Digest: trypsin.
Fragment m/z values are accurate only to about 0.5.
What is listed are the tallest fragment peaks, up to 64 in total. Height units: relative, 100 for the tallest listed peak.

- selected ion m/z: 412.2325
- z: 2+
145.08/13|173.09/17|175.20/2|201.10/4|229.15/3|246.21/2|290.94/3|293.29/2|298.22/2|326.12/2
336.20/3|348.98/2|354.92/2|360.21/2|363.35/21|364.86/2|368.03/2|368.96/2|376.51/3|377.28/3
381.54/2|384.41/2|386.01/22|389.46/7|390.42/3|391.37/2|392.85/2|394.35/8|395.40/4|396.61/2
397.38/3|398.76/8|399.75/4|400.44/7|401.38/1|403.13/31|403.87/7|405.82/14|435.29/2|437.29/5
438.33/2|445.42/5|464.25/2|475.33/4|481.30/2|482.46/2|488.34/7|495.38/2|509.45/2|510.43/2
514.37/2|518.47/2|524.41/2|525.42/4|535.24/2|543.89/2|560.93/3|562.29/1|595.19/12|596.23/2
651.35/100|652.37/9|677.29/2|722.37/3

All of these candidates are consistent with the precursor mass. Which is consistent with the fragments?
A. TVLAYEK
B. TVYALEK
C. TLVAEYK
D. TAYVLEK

D, peptide TAYVLEK. Matched ions (b and y): 4 for A, 5 for B, 4 for C and 9 for D.

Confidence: confident, 99%
Fragment matches:
| m/z | ion |
|---|---|
| 145.08 | a2 |
| 173.09 | b2 |
| 336.20 | b3 |
| 403.13 | precursor-H2O^2+ |
| 435.29 | b4 |
| 488.34 | y4 |
| 651.35 | y5 |
| 652.37 | y5 isotope |
| 722.37 | y6 |